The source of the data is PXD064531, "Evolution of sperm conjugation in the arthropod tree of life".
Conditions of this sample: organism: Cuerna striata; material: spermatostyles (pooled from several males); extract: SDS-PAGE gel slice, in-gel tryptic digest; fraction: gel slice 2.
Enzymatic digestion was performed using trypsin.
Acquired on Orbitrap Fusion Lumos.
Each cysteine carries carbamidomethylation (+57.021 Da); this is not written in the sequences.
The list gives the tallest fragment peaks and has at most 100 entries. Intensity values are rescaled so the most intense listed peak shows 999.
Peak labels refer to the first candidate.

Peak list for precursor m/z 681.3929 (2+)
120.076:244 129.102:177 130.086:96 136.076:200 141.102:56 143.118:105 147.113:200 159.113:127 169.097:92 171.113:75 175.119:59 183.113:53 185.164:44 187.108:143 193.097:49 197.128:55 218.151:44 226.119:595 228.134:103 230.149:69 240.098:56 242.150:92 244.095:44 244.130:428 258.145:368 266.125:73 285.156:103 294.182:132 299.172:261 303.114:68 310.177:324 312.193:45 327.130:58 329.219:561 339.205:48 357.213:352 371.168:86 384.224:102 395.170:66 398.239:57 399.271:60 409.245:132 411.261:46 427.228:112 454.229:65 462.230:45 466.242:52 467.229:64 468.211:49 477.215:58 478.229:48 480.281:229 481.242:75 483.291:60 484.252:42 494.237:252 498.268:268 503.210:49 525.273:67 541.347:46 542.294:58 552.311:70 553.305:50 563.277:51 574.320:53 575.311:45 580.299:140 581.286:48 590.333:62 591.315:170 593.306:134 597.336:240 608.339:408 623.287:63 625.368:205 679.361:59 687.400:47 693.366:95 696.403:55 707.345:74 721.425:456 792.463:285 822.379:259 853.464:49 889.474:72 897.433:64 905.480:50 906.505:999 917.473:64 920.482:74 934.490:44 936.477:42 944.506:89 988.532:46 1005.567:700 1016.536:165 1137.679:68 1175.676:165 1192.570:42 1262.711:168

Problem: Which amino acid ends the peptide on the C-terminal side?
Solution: Lysine, symbol K.

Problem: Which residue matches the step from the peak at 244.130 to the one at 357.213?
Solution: The step is 113.083; leucine or isoleucine (L/I) has residue mass 113.084 and matches it.

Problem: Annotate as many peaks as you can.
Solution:
129.102 y1-H2O
130.086 y1-NH3
136.076 immonium Y
143.118 internal-GL-CO
147.113 y1
159.113 a2
169.097 b2-H2O
171.113 internal-GL
187.108 b2
226.119 b3-H2O
242.150 internal-IQ
244.130 b3
258.145 internal-SGL
285.156 internal-VNA
299.172 internal-NAI
310.177 y2
329.219 a4
339.205 b4-H2O
357.213 b4
384.224 internal-GLVN
398.239 internal-LVNA
409.245 y3
427.228 internal-NAIQ
480.281 y4
552.311 b6-H2O
591.315 y5-NH3
608.339 y5
721.425 y6
792.463 y7
889.474 y8-NH3
906.505 y8
1005.567 y9
1175.676 y11
1262.711 y12

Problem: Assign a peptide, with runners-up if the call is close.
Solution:
- VSGLVNAIQAVYK, secure, 99%
Probably co-isolated: HQEVVNDFQEQLDQLAK [z=3] - y2 218.151, b2 266.125, b3 395.170, b4 494.237, y5 574.320, b5 593.306, y6 687.400, b6 707.345, b7 822.379, y8 944.506